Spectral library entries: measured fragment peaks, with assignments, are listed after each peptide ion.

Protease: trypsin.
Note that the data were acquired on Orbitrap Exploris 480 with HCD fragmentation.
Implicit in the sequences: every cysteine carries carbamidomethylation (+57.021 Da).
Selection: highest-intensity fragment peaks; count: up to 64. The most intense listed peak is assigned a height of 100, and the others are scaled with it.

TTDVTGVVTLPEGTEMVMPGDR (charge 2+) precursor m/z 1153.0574
1888.912 (3%) [y18]
1787.864 (5%) [y17]
1730.843 (2%) [b17]
1631.775 (19%) [b16]
1532.707 (27%) [y14]
1431.660 (14%) [y13]
1318.575 (100%) [y12]
1300.568 (3%) [y12-18]
1092.481 (9%) [y10]
969.526 (3%) [b10-18]
951.516 (2%)
934.408 (2%) [y8]
875.361 (2%)
874.451 (2%) [b9]
870.457 (4%)
856.440 (5%) [b9-18]
805.369 (5%) [y7]
773.403 (5%) [b8]
757.371 (3%)
755.391 (5%) [b8-18]
753.377 (3%)
744.322 (3%)
674.334 (17%) [b7]
672.353 (2%)
656.324 (12%) [b7-18]
646.339 (5%) [a7]
638.314 (5%)
613.319 (4%)
575.263 (23%) [b6]
573.288 (5%)
557.255 (10%) [b6-18]
555.275 (3%)
553.335 (2%)
539.245 (5%)
518.245 (5%) [b5]
500.234 (5%) [b5-18]
482.224 (2%)
474.219 (2%)
472.240 (5%)
471.245 (3%)
458.259 (2%)
458.188 (3%)
456.209 (3%)
444.219 (25%) [y4]
440.250 (4%)
440.178 (2%)
427.193 (2%) [y4-17]
417.198 (8%) [b4]
399.188 (4%) [b4-18]
389.203 (5%) [a4]
373.171 (3%) [int(DVTG)]
357.213 (6%) [int(VTGV)]
341.182 (3%)
329.218 (2%)
318.129 (12%) [b3]
316.150 (4%) [int(TDV)]
300.119 (5%) [b3-18]
258.145 (5%) [int(VTG)]
203.103 (2%) [b2]
201.123 (3%) [int(VT)]
187.108 (2%)
175.119 (9%) [y1]
146.623 (2%)
146.512 (4%)
Match probability: 99%

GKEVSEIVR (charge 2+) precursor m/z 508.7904
878.472 (1%)
841.442 (1%)
831.456 (97%) [y7]
813.446 (11%) [y7-18]
702.414 (57%) [y6]
684.404 (1%) [y6-18]
603.346 (58%) [y5]
586.323 (1%) [y5-17]
558.275 (2%)
516.314 (7%) [y4]
500.281 (1%) [precursor-17^2+]
499.786 (2%) [precursor-18^2+]
491.275 (1%)
482.758 (1%)
480.281 (4%) [y8^2+]
471.766 (1%) [y8-17^2+]
445.192 (2%) [int(EVSE)]
429.236 (2%) [int(VSEI)]
427.182 (2%)
414.235 (5%) [b4]
387.272 (7%) [y3]
386.239 (3%) [a4]
385.209 (2%)
370.244 (2%) [y3-17]
357.213 (1%) [int(KEV)]
330.166 (3%) [int(SEI)]
322.187 (2%)
316.149 (1%) [int(EVS)]
315.167 (19%) [b3]
298.140 (2%) [b3-17]
297.156 (12%) [b3-18]
286.140 (4%)
280.129 (3%)
274.188 (4%) [y2]
268.130 (1%)
263.139 (3%)
257.161 (3%) [y2-17]
257.114 (2%)
252.110 (2%)
246.182 (4%)
240.135 (2%)
235.144 (2%)
229.118 (1%) [int(EV)]
217.082 (2%) [int(SE)]
213.124 (2%)
205.097 (1%)
201.124 (2%) [int(EV-28)]
195.113 (4%)
186.124 (40%) [b2]
183.113 (2%)
175.119 (15%) [y1]
169.097 (9%) [b2-17]
168.113 (2%) [b2-18]
158.092 (2%) [y1-17]
151.087 (1%)
147.113 (3%)
141.102 (6%)
139.087 (3%)
136.076 (2%)
130.086 (2%)
129.102 (100%)
120.081 (1%)
112.087 (1%) [Imm-R-17]
110.071 (8%)
Match probability: 99%

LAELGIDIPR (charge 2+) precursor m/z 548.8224
983.557 (6%) [y9]
912.515 (9%) [y8]
839.378 (5%)
783.473 (10%) [y7]
749.400 (10%)
670.388 (25%) [y6]
611.265 (4%)
610.405 (5%)
602.334 (9%)
500.282 (8%) [y4]
496.239 (5%)
489.249 (38%)
429.245 (6%)
402.179 (5%)
385.256 (10%) [y3]
349.151 (7%)
331.122 (6%)
322.188 (9%)
314.171 (7%) [b3]
279.135 (13%)
278.153 (4%)
272.173 (7%) [y2]
261.160 (7%)
258.145 (5%)
255.145 (4%) [y2-17]
249.124 (5%)
239.115 (5%)
235.107 (5%)
233.165 (18%)
229.118 (4%)
217.137 (10%)
215.139 (9%)
212.103 (9%)
207.113 (9%)
205.097 (6%)
204.135 (4%)
202.082 (9%)
201.124 (12%)
201.087 (5%)
199.181 (5%)
199.144 (8%)
197.129 (7%)
185.165 (8%)
185.129 (20%) [b2]
183.149 (6%)
177.102 (9%)
175.119 (18%) [y1]
174.087 (10%)
173.128 (8%)
172.116 (5%)
171.149 (8%)
171.113 (4%)
159.091 (5%)
157.133 (17%) [a2]
157.061 (5%)
147.113 (16%)
143.118 (7%)
136.076 (31%)
130.086 (9%)
129.102 (35%)
129.066 (5%)
120.081 (100%)
115.087 (4%)
110.071 (28%)
Match probability: 99%

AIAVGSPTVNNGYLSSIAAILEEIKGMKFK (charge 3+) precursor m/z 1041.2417
1879.080 (7%)
1765.998 (14%) [y16 isotope]
1764.987 (11%) [y16]
1677.957 (8%) [y15]
1477.848 (20%) [y13]
1406.807 (14%) [y12]
1384.741 (31%) [y26^2+ isotope]
1384.239 (17%) [y26^2+]
1375.735 (10%) [y26-17^2+]
1355.731 (7%) [y25^2+]
1336.790 (10%)
1335.769 (15%) [y11]
1312.212 (44%) [y24^2+]
1303.702 (13%) [y24-17^2+]
1222.685 (29%) [y10]
1213.170 (9%) [y22^2+]
1163.631 (20%) [y21^2+]
1109.600 (16%) [y9]
1106.605 (7%) [y20^2+]
1050.084 (12%)
980.560 (10%) [y8]
939.537 (6%) [y17^2+]
875.145 (11%)
851.515 (11%) [y7]
738.434 (18%) [y6]
610.338 (28%) [y5]
499.287 (8%) [b6]
481.277 (6%) [b6-18]
471.293 (11%) [a6]
454.266 (6%)
449.178 (6%) [int(NNGY)]
424.220 (7%)
422.276 (7%) [y3]
412.256 (8%) [b5]
412.219 (11%) [int(PTVN)]
400.220 (14%)
386.203 (10%)
382.209 (6%)
368.193 (10%)
355.233 (8%) [b4]
327.239 (16%) [a4]
325.151 (6%)
315.167 (8%) [int(TVN)]
313.187 (9%)
299.171 (8%)
298.176 (8%) [int(PTV)]
294.181 (11%) [y2]
287.136 (7%)
280.164 (9%) [int(PTV-18)]
270.145 (6%)
256.166 (100%) [b3]
242.150 (7%)
228.134 (11%) [int(AVG)]
211.144 (10%)
201.124 (6%) [int(TV)]
199.108 (9%) [int(PT)]
185.128 (63%) [b2]
171.113 (14%) [int(AV)]
157.133 (42%) [a2]
147.113 (8%) [y1]
143.118 (17%) [int(AV-28)]
136.075 (12%) [Imm-Y]
129.102 (13%) [y1-18]
120.081 (9%) [Imm-F]
Match probability: 99%

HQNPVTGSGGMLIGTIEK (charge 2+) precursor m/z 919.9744
1573.824 (37%) [y16]
1556.805 (6%) [y16-17]
1555.816 (6%) [y16-18]
1459.781 (70%) [y15]
1441.770 (7%) [y15-18]
1432.700 (7%) [b15-18]
1362.730 (8%) [y14]
1349.661 (5%) [b14]
1292.642 (19%) [b13]
1263.660 (38%) [y13]
1179.556 (32%) [b12]
1162.618 (33%) [y12]
1151.563 (5%) [a12]
1105.592 (9%) [y11]
1066.472 (26%) [b11]
1027.523 (6%)
1018.558 (13%) [y10]
961.538 (6%) [y9]
935.431 (13%) [b10]
914.443 (5%)
913.481 (9%)
911.467 (15%) [precursor-17^2+]
910.970 (9%) [precursor-18^2+]
902.458 (9%)
842.441 (6%) [y17-18^2+]
821.389 (6%) [b8]
800.391 (11%)
773.475 (13%) [y7]
746.399 (8%)
730.393 (6%) [y15^2+]
717.359 (6%)
687.312 (5%)
677.336 (8%) [b6]
660.392 (25%) [y6]
659.325 (11%) [b6-18]
604.276 (5%)
590.282 (11%) [b12^2+]
576.288 (21%) [b5]
547.308 (54%) [y5]
533.740 (9%) [b11^2+]
529.297 (5%) [y5-18]
490.287 (11%) [y4]
468.219 (8%) [b10^2+]
389.239 (14%) [y3]
380.167 (54%) [b3]
363.141 (10%) [b3-17]
362.157 (73%) [b3-18]
345.130 (19%)
344.147 (7%)
276.156 (23%) [y2]
266.125 (100%) [b2]
265.141 (8%)
258.145 (19%) [y2-18]
254.150 (9%)
249.098 (39%) [b2-17]
248.114 (17%) [b2-18]
243.109 (8%) [int(QN)]
240.134 (5%)
169.133 (5%)
155.093 (36%)
147.113 (18%) [y1]
130.086 (7%) [y1-17]
129.102 (11%) [y1-18]
110.071 (79%) [Imm-H]
Match probability: 99%